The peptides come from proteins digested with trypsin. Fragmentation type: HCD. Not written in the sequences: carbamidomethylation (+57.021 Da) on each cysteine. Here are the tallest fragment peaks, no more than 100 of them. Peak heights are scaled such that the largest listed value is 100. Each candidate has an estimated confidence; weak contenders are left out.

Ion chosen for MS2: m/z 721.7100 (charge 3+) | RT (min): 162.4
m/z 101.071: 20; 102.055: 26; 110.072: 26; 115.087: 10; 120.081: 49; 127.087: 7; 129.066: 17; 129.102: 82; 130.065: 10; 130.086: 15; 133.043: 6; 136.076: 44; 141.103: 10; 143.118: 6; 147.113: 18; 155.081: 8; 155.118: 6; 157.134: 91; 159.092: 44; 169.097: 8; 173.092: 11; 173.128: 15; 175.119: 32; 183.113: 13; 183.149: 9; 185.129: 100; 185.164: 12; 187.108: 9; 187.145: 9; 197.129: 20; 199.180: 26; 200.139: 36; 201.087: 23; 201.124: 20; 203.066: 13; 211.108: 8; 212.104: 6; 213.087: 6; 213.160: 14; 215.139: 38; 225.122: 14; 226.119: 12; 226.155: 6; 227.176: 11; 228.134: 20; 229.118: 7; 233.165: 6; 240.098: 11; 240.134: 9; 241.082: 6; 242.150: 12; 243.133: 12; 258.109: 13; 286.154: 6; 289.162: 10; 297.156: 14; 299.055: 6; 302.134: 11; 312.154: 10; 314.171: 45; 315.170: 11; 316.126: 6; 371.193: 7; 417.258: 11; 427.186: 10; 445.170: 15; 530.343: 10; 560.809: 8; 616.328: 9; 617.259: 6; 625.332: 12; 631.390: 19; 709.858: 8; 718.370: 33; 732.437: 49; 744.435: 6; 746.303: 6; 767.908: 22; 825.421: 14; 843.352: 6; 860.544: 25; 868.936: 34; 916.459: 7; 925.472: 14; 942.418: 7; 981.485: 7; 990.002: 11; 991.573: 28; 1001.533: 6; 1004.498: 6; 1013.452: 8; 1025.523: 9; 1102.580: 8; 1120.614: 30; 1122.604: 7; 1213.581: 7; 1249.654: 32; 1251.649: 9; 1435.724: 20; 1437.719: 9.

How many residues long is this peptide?
18 residues long.

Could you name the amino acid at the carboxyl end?
Arginine (R).

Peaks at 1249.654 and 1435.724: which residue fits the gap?
They sit 186.070 apart, and that matches tryptophan (W) (residue mass 186.079).

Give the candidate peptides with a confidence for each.
#1 LAEISDVWEEMKTTLKNR	99%

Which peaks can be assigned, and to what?
imm(E) at 102.055; a2 at 157.134; imm(W) at 159.092; internal-AE-CO at 173.092; internal-IS-CO at 173.128; y1 at 175.119; internal-IS-H2O at 183.113; b2 at 185.129; internal-TL-CO at 187.145; internal-TL-H2O at 197.129; internal-AE at 201.087; internal-IS at 201.124; internal-SD at 203.066; internal-TL at 215.139; internal-EI-H2O at 225.122; internal-EI at 243.133; internal-VW at 286.154; y2 at 289.162; internal-SDV at 302.134; b3 at 314.171; y3 at 417.258; internal-WEE at 445.170; y4 at 530.343; y9^2 at 560.809; y10-H2O^2 at 616.328; y10^2 at 625.332; y5 at 631.390; y11-NH3^2 at 709.858; y11^2 at 718.370; y6 at 732.437; y12^2 at 767.908; y13^2 at 825.421; y14^2 at 868.936; y15^2 at 925.472; y16-NH3^2 at 981.485; y16^2 at 990.002; y8 at 991.573; y17^2 at 1025.523; y9 at 1120.614; y10 at 1249.654; y11 at 1435.724

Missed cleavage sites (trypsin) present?
Missed cleavages: 2; C-terminal to K12 and K16.

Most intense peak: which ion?
The peak at m/z 185.129 is b2: the first 2 residues (LA), charge 1+.

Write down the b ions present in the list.
b2 and b3.